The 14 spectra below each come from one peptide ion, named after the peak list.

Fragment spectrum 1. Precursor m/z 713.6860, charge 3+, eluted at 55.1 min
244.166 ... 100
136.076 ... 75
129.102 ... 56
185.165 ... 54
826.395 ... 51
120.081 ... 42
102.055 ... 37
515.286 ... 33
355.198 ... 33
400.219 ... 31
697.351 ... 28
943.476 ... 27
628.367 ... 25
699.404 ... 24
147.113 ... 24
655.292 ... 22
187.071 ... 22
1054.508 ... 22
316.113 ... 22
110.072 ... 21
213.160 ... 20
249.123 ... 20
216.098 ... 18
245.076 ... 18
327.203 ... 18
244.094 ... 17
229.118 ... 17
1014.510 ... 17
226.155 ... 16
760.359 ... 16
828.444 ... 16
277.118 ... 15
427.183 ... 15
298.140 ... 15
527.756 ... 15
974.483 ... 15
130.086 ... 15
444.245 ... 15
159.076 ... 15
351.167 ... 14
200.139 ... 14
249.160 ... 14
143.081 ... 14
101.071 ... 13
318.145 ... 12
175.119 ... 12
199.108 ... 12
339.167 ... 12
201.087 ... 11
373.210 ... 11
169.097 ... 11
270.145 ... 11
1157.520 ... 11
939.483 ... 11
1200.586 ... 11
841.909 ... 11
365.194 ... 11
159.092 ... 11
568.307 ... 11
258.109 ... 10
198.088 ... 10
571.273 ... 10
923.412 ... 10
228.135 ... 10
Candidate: KAAEPAEELDAADEALAAEPK
Estimated probability: 99%
Next best: none found
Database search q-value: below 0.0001
Assigned peaks: y2 at 244.17; y1-H2O at 129.10; b8 at 826.40; immonium E at 102.06; y5 at 515.29; y3-H2O at 355.20; b4 at 400.22; b7 at 697.35; y9 at 943.48; y6 at 628.37; y7 at 699.40; y1 at 147.11; internal PAEELD at 655.29; b10 at 1054.51; internal ADE at 316.11; internal ALAA at 327.20; y10 at 1014.51; y2-H2O at 226.16; y8 at 828.44; internal EPAE at 427.18; internal AEP at 298.14; b10 2+ at 527.76; y1-NH3 at 130.09; y4 at 444.25; b2 at 200.14; y3 at 373.21; b9 at 939.48; b6 at 568.31; internal DAA at 258.11

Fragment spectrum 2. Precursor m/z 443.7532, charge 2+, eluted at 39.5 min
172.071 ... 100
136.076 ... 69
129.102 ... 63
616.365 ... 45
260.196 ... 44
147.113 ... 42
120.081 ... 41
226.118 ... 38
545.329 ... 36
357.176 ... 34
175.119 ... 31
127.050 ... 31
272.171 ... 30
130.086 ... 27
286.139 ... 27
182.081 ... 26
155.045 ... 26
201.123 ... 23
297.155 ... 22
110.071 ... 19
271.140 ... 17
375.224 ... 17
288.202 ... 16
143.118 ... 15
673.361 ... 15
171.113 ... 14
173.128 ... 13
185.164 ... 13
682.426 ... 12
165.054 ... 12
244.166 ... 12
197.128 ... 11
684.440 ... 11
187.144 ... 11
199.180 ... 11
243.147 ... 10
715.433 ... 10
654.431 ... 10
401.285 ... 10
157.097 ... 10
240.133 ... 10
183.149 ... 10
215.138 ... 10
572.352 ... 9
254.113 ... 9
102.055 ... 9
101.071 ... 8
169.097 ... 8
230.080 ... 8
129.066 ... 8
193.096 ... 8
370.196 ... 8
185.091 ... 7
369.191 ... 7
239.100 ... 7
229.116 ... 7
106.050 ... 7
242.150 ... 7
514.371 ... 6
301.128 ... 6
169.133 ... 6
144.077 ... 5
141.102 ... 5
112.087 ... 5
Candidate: GNVAGIDIK
Estimated probability: 99%
Next best: none found
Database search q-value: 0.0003
Assigned peaks: b2 at 172.07; y1-H2O at 129.10; y6 at 616.37; y2 at 260.20; y1 at 147.11; y5 at 545.33; internal AGID at 357.18; y1-NH3 at 130.09; internal GID at 286.14; b2-NH3 at 155.05; b3 at 271.14; y3 at 375.22; a3 at 243.15; y7 at 715.43; b3-NH3 at 254.11; internal AGI at 242.15; a2 at 144.08

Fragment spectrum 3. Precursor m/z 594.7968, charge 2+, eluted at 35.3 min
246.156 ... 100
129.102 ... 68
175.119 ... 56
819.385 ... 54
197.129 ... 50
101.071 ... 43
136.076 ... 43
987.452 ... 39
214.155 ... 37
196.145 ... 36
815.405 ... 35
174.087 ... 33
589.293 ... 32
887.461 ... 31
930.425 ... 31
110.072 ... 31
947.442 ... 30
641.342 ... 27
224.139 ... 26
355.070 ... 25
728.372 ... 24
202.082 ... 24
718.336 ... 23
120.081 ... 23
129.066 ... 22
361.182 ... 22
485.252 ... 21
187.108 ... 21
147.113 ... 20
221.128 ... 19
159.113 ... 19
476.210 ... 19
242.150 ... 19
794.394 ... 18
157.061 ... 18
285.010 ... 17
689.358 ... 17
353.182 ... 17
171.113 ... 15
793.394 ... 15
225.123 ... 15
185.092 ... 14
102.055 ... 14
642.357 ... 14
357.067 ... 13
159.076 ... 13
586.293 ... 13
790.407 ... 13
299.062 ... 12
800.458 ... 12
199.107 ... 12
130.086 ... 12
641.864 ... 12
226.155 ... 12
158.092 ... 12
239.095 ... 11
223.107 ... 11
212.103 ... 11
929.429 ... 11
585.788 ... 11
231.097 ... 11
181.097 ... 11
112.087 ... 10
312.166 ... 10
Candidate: QLQTELDDAR
Estimated probability: 99%
Next best: none found
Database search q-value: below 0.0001
Assigned peaks: y2 at 246.16; y1 at 175.12; y7 at 819.39; a1 at 101.07; a2 at 214.16; y5 at 589.29; y8-NH3 at 930.43; y8 at 947.44; b2-H2O at 224.14; y6 at 718.34; y3 at 361.18; y4 at 476.21; b2 at 242.15; b3-NH3 at 353.18; b2-NH3 at 225.12; immonium E at 102.06; parent-H2O 2+ isotope at 586.29; y1-NH3 at 158.09; y8-H2O at 929.43; parent-H2O 2+ at 585.79; immonium R-NH3 at 112.09

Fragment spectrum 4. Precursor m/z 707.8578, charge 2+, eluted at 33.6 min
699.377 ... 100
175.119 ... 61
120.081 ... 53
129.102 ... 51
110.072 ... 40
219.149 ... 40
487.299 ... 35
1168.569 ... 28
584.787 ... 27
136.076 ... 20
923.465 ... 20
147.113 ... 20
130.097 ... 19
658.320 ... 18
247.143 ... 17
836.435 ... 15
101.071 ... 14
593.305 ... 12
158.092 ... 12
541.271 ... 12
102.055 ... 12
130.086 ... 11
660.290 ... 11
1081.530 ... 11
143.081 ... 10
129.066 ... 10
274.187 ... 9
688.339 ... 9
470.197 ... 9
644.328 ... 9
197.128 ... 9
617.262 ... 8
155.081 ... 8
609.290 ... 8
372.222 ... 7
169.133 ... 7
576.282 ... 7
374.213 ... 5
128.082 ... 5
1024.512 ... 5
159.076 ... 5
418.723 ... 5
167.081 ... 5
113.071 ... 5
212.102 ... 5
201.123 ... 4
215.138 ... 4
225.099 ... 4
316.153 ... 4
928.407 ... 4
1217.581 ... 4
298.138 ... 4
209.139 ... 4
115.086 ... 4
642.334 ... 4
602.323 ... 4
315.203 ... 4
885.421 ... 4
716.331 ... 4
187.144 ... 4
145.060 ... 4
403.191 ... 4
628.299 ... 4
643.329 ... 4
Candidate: VFSGTSHPDLAQR
Estimated probability: 99%
Next best: none found
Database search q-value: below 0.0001
Assigned peaks: y6 at 699.38; y1 at 175.12; immonium F at 120.08; immonium H at 110.07; a2 at 219.15; y4 at 487.30; y11 at 1168.57; y11 2+ at 584.79; y8 at 923.47; y12 2+ at 658.32; b2 at 247.14; y7 at 836.44; immonium Q at 101.07; y1-NH3 at 158.09; y10 2+ at 541.27; y10 at 1081.53; a7 at 688.34; y3 at 374.21; y9 at 1024.51; internal GT at 159.08; y7 2+ at 418.72; internal SH at 225.10; b9 at 928.41; y5 at 602.32; b7 at 716.33; internal SG at 145.06

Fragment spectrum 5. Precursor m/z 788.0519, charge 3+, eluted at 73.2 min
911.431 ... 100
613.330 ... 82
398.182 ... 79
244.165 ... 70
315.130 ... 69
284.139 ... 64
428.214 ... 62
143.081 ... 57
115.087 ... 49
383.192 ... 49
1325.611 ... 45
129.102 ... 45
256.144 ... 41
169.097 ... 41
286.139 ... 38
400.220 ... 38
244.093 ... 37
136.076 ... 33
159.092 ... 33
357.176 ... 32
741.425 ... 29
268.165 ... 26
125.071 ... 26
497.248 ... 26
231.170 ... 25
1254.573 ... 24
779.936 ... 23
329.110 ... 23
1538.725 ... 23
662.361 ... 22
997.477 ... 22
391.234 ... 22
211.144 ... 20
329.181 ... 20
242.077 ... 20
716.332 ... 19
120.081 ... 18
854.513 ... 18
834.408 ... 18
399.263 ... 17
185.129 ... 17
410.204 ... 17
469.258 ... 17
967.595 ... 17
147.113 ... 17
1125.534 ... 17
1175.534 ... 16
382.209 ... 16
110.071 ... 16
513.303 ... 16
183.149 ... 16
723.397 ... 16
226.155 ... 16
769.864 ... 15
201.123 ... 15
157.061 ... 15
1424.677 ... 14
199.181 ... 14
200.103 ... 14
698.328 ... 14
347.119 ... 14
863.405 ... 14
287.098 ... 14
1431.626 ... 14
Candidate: AAGDLIPWNVAEQYGDRDFPK
Estimated probability: 99%
Next best: none found
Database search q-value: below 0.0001
Assigned peaks: y15 2+ at 911.43; internal PWN at 398.18; y2 at 244.17; b4 at 315.13; internal PW at 284.14; b5 at 428.21; b2 at 143.08; a2 at 115.09; y11 at 1325.61; y1-H2O at 129.10; internal PW-CO at 256.14; internal GDL at 286.14; a5 at 400.22; internal AGD at 244.09; immonium Y at 136.08; immonium W at 159.09; internal AGDL at 357.18; b2-H2O at 125.07; internal PWNV at 497.25; y10 at 1254.57; y13 at 1538.73; y5 at 662.36; y8 at 997.48; y3 at 391.23; internal IP at 211.14; immonium F at 120.08; y7 at 834.41; b5-H2O at 410.20; y1 at 147.11; y9 at 1125.53; internal IP-CO at 183.15; y2-H2O at 226.16; y13 2+ at 769.86; y12 at 1424.68; b3 at 200.10

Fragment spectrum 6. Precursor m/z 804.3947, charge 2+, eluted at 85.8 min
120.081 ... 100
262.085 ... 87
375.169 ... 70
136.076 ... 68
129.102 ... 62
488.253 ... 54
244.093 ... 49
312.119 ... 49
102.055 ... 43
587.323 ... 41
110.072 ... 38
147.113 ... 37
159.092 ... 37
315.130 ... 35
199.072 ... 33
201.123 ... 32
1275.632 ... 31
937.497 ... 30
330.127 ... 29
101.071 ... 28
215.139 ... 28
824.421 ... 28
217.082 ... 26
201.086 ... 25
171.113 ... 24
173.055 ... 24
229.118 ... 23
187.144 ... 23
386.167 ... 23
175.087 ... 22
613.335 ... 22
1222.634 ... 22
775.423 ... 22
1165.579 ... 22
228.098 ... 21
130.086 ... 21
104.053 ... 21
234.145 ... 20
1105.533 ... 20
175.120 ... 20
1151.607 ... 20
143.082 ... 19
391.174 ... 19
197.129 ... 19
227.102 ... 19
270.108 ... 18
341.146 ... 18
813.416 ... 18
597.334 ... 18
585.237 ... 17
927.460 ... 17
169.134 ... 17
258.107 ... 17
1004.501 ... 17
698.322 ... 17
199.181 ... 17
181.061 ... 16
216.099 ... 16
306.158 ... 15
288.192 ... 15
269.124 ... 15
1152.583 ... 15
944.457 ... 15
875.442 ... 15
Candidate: [+42.0106]-ASELDQFADLELSK
Estimated probability: 90%
Next best: none found
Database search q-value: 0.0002
Assigned peaks: immonium F at 120.08; y1-H2O at 129.10; b3-H2O at 312.12; immonium E at 102.06; y1 at 147.11; b3 at 330.13; immonium Q at 101.07; b2 at 201.09; y7 at 775.42; y10 at 1165.58; y1-NH3 at 130.09; y2 at 234.15

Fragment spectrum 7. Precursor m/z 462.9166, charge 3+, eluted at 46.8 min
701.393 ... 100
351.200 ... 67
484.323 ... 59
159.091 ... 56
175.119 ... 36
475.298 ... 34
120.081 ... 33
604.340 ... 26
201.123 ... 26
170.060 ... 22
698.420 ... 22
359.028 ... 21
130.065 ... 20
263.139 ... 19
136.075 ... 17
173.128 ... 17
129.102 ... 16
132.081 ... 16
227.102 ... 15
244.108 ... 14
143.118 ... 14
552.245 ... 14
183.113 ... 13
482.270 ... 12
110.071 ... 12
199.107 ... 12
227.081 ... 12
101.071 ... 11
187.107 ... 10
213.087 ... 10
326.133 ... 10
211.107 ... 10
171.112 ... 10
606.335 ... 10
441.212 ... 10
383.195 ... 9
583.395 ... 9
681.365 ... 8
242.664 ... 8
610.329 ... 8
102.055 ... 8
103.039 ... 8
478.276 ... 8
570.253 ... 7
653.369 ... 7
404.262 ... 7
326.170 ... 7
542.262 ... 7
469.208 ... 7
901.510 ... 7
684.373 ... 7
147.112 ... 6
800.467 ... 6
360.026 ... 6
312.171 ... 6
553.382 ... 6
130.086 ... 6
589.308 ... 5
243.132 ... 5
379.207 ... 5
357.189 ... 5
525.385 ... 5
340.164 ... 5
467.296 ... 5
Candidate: WGLETVPEATKR
Estimated probability: 99%
Next best: none found
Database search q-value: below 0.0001
Assigned peaks: y6 at 701.39; y6 2+ at 351.20; immonium W at 159.09; y1 at 175.12; y4 at 475.30; y5 at 604.34; b2 at 244.11; immonium E at 102.06; y3 at 404.26; internal VPE at 326.17; y8 at 901.51; y6-NH3 at 684.37; y7 at 800.47; b3 at 357.19

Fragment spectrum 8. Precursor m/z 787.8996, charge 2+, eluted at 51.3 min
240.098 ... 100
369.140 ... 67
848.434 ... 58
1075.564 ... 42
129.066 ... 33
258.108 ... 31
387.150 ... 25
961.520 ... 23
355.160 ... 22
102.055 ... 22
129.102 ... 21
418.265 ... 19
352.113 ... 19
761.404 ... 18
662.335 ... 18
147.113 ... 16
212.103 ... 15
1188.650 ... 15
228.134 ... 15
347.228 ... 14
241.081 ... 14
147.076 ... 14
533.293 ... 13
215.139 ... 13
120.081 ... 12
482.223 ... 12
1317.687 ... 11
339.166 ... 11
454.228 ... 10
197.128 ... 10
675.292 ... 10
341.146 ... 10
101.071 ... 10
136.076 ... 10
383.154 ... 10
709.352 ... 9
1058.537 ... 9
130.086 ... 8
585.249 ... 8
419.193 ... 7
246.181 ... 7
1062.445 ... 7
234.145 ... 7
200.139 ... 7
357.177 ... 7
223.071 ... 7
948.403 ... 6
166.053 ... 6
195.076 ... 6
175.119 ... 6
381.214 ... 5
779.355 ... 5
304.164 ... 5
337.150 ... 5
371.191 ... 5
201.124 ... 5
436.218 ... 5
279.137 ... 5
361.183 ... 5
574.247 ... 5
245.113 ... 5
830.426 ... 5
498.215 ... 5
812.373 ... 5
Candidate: EQEINLSVEDATVK
Estimated probability: 99%
Next best: none found
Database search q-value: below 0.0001
Assigned peaks: b2-H2O at 240.10; b3-H2O at 369.14; y8 at 848.43; y10 at 1075.56; b2 at 258.11; b3 at 387.15; y9 at 961.52; a1 at 102.06; y1-H2O at 129.10; y4 at 418.27; y7 at 761.40; y6 at 662.34; y1 at 147.11; y11 at 1188.65; internal IN at 228.13; y3 at 347.23; b2-NH3 at 241.08; y5 at 533.29; b4-H2O at 482.22; y12 at 1317.69; internal EIN-H2O at 339.17; immonium Q at 101.07; b6-H2O at 709.35; y10-NH3 at 1058.54; y1-NH3 at 130.09; y2 at 246.18; internal IN-CO at 200.14; internal EIN at 357.18; internal QEI at 371.19; internal LS at 201.12; y8-H2O at 830.43

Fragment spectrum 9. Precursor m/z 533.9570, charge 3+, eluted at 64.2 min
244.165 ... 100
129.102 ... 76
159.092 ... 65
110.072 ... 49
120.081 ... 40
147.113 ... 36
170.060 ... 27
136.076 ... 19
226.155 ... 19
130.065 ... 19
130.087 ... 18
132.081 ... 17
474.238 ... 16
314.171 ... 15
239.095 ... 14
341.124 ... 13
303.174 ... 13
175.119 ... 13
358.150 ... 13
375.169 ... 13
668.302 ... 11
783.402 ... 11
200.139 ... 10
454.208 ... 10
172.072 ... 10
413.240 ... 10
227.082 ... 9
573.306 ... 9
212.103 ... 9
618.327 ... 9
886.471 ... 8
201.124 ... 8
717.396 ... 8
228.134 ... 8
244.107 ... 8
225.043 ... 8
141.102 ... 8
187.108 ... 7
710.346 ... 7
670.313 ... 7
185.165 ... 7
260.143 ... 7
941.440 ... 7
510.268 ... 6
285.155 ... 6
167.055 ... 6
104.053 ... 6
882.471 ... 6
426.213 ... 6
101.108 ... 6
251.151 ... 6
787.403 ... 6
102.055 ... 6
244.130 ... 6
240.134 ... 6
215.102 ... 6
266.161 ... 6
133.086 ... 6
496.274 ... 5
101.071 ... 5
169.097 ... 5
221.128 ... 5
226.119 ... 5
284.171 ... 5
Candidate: WGNIVDVVVMKDPK
Estimated probability: 90%
Next best: none found
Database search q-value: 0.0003
Assigned peaks: y2 at 244.17; y1-H2O at 129.10; immonium W at 159.09; y1 at 147.11; y2-H2O at 226.16; y1-NH3 at 130.09; internal VMKD at 474.24; internal VDV at 314.17; b3-NH3 at 341.12; b3 at 358.15; internal MKD at 375.17; b6-NH3 at 668.30; b4-NH3 at 454.21; internal VDVV at 413.24; y5 at 618.33; y6 at 717.40; b2 at 244.11; internal GNI at 285.16; immonium M at 104.05; immonium K at 101.11

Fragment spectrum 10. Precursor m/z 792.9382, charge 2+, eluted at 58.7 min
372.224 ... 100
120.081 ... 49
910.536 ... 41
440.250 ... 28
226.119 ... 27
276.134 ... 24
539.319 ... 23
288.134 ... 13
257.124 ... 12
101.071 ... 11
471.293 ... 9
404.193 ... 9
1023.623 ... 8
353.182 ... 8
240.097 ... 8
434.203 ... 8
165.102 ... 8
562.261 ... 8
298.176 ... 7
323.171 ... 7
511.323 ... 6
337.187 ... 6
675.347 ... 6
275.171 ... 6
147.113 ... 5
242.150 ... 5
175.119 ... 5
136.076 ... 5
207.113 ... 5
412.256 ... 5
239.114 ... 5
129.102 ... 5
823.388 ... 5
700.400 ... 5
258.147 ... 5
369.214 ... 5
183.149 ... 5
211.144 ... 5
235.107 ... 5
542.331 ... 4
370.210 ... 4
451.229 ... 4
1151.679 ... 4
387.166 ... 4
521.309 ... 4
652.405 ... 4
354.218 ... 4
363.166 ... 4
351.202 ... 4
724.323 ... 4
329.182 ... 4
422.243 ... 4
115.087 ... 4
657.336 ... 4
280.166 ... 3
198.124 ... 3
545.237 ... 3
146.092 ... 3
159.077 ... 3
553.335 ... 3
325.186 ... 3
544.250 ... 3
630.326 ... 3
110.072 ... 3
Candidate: ASFQQLPLSAAVPQK
Estimated probability: 99%
Next best: none found
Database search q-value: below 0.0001
Assigned peaks: y3 at 372.22; immonium F at 120.08; y9 at 910.54; internal PLSAA at 440.25; internal PQ at 226.12; internal FQ at 276.13; internal PLSAAV at 539.32; b3-H2O at 288.13; internal QQ at 257.12; immonium Q at 101.07; y4 at 471.29; internal FQQ at 404.19; y10 at 1023.62; b4 at 434.20; b5 at 562.26; internal PLS at 298.18; b6 at 675.35; y2 at 275.17; y1 at 147.11; internal QL at 242.15; internal SF-CO at 207.11; y1-H2O at 129.10; y7 at 700.40; y2-NH3 at 258.15; internal PLSA at 369.21; internal LP-CO at 183.15; internal LP at 211.14; internal SF at 235.11; y5 at 542.33; internal QQL at 370.21; y11 at 1151.68; internal SFQ at 363.17; internal SAAV at 329.18; b6-H2O at 657.34; internal PLS-H2O at 280.17; internal PQ-CO at 198.12; b5-NH3 at 545.24; b2 at 159.08; internal VPQ at 325.19; b5-H2O at 544.25

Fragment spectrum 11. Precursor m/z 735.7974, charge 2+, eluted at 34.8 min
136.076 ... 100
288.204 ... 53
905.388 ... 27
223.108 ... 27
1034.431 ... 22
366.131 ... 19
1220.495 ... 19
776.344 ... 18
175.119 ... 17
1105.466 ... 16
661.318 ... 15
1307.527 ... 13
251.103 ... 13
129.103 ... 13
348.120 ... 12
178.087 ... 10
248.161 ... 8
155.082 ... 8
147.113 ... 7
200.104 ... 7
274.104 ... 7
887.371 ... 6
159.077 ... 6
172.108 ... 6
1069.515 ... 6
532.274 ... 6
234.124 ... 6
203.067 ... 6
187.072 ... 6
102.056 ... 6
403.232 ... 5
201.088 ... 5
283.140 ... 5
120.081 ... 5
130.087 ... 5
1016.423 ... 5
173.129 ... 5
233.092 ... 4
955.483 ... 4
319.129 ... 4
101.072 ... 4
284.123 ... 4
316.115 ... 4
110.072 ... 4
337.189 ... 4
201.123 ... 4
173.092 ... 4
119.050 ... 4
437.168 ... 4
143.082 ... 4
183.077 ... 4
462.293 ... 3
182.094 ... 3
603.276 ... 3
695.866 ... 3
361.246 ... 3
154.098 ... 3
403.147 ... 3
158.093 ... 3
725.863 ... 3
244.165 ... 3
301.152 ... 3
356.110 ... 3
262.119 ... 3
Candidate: YSDAEEDEEDLR
Estimated probability: 99%
Next best: none found
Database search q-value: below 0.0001
Assigned peaks: immonium Y at 136.08; y2 at 288.20; y7 at 905.39; a2 at 223.11; y8 at 1034.43; b3 at 366.13; y10 at 1220.50; y6 at 776.34; y1 at 175.12; y9 at 1105.47; y5 at 661.32; y11 at 1307.53; b2 at 251.10; b3-H2O at 348.12; internal SDA at 274.10; y7-H2O at 887.37; internal DA-CO at 159.08; y4 at 532.27; internal SD at 203.07; internal DA at 187.07; immonium E at 102.06; y3 at 403.23; internal AE at 201.09; y8-H2O at 1016.42; b2-H2O at 233.09; internal DAE at 316.12; internal AE-CO at 173.09; b4 at 437.17; internal AE-H2O at 183.08; internal SDAE at 403.15; y1-NH3 at 158.09

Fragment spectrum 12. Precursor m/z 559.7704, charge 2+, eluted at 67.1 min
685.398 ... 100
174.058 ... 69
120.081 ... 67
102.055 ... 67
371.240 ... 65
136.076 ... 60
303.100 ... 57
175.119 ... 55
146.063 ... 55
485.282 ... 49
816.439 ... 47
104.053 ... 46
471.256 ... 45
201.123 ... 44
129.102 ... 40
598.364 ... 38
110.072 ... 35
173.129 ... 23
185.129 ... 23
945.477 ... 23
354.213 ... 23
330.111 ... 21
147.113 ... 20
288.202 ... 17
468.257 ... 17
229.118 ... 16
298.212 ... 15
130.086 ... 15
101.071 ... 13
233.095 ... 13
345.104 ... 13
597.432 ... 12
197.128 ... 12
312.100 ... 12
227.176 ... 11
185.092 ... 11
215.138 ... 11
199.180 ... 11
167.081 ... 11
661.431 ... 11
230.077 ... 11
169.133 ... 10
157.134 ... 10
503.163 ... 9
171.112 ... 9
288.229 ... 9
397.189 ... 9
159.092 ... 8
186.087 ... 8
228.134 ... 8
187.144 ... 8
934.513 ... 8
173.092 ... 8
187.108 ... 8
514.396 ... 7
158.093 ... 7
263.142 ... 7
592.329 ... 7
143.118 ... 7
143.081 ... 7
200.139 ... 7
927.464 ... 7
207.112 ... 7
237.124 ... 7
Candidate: [+42.0106]-MEMSLNPVR
Estimated probability: 99%
Next best: none found
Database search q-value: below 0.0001
Assigned peaks: y6 at 685.40; b1 at 174.06; immonium E at 102.06; y3 at 371.24; b2 at 303.10; y1 at 175.12; a1 at 146.06; y4 at 485.28; y7 at 816.44; immonium M at 104.05; internal SL at 201.12; y5 at 598.36; internal SL-CO at 173.13; y8 at 945.48; y3-NH3 at 354.21; y4-NH3 at 468.26; internal PV at 197.13; internal PV-CO at 169.13; b4-H2O at 503.16; internal LN at 228.13; y1-NH3 at 158.09; internal LN-CO at 200.14; y8-H2O at 927.46

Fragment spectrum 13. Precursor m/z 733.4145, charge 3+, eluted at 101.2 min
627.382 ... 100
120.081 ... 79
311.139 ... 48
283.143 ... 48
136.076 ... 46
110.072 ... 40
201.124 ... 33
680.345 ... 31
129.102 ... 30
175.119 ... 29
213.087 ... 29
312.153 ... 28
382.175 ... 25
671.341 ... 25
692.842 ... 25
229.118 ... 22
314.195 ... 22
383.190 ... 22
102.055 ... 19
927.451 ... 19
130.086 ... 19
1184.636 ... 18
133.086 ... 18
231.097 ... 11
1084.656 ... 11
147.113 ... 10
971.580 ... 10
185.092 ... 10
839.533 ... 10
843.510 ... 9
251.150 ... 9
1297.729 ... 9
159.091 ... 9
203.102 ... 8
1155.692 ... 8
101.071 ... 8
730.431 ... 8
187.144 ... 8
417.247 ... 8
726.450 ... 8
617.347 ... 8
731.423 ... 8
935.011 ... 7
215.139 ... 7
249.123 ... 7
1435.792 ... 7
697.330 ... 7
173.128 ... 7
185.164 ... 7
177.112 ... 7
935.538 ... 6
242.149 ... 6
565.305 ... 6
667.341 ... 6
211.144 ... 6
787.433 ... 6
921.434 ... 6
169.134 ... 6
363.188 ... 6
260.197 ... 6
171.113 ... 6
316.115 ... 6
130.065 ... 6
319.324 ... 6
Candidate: ETVAILHHIETDLVPIIER
Estimated probability: 99%
Next best: none found
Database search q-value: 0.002
Assigned peaks: immonium H at 110.07; b12 2+ at 680.35; y1 at 175.12; b2-H2O at 213.09; b3-H2O at 312.15; b12-H2O 2+ at 671.34; y5 2+ at 314.20; b4-H2O at 383.19; a1 at 102.06; y10 at 1184.64; b2 at 231.10; y7 at 839.53; y11 at 1297.73; a2 at 203.10; y3 at 417.25; y6 at 726.45

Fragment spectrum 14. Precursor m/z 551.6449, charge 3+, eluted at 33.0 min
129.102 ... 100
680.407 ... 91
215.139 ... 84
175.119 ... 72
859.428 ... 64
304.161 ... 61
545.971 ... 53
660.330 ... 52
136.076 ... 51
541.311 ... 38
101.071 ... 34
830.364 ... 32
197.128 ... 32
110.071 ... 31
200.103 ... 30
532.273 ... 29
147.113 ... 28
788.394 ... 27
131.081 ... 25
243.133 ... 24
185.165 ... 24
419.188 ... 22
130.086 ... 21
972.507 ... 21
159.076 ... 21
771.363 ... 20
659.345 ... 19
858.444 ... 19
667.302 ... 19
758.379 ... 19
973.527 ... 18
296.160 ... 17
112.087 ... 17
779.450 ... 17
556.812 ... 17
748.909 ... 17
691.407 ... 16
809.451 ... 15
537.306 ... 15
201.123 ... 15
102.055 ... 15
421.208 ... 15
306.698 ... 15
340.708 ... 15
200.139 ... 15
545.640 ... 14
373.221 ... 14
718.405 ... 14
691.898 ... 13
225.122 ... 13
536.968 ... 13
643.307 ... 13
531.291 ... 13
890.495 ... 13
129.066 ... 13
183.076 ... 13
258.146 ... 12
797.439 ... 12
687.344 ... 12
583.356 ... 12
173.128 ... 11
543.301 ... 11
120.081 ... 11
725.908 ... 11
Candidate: RDVSTQAVVRPPATR
Estimated probability: 90%
Next best: none found
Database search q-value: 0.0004
Assigned peaks: y1 at 175.12; parent-NH3 3+ at 545.97; y5 at 541.31; immonium Q at 101.07; a6 at 659.35; b7 at 758.38; immonium R-NH3 at 112.09; y7-NH3 at 779.45; b10 2+ at 556.81; y14 2+ at 748.91; y13 2+ at 691.41; parent-H2O 3+ at 545.64; b6 at 687.34

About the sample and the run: This sample is of Drosophila melanogaster origin. The sample was digested using trypsin. Which instrument and fragmentation? Q Exactive and HCD.